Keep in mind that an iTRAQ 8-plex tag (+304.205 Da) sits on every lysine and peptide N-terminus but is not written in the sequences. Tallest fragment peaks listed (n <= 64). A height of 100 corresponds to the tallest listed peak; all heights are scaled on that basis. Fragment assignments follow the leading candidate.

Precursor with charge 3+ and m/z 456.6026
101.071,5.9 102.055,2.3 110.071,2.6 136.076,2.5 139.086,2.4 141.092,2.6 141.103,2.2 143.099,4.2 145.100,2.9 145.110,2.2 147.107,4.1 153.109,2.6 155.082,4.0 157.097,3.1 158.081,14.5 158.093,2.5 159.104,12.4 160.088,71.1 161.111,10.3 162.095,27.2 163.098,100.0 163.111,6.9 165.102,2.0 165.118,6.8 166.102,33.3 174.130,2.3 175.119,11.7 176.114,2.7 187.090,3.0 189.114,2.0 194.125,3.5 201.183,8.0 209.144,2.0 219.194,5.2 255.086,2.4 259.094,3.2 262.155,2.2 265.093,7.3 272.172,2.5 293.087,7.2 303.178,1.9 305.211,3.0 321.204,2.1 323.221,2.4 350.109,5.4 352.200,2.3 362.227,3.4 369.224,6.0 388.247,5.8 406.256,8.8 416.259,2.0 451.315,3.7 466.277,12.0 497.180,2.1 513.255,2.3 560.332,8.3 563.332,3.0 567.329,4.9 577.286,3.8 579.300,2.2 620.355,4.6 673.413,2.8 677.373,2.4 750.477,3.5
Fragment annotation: 175.119 -> y1 +R; 272.172 -> y2 +P; 369.224 -> y3 +P; 466.277 -> y4 +P; 567.329 -> y5 +T; 406.256 -> b1 +T; 560.332 -> b3 +PG; 673.413 -> b4 +L; 158.093 -> y1-NH3; 352.200 -> y3-NH3; 677.373 -> y6-H2O; 101.071 -> Imm-Q; 305.211 -> intact tag
Suggested sequence: TPGLQTPPPR
Reliability: highly likely, 90%
Next best: none close
Modified residues: only the fixed ones
Chemical formula: C54[13C]7H102N17[15N]O17
Theoretical neutral mass: 1366.7876 Da
Mass error: -1.2 ppm
Bonds covered: 8 of 9
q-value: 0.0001
Observed mass: 1366.786 Da
Residues the ladder does not order: P2-G3

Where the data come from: The sample analysed here came from Acanthochromis polyacanthus. The study examines how elevated CO2 (short-term, long-term developmental and inter-generational exposure) affects the brain proteome of 5-week-old juvenile spiny damselfish whose parents were either behaviourally sensitive or tolerant to elevated CO2. Pools of three brains per treatment and parental phenotype were labelled with iTRAQ 8-plex, giving two experiments (two family lines) each mixing four CO2 treatments for two parental phenotypes. Protein cleavage by trypsin. MS instrument: Q Exactive HF.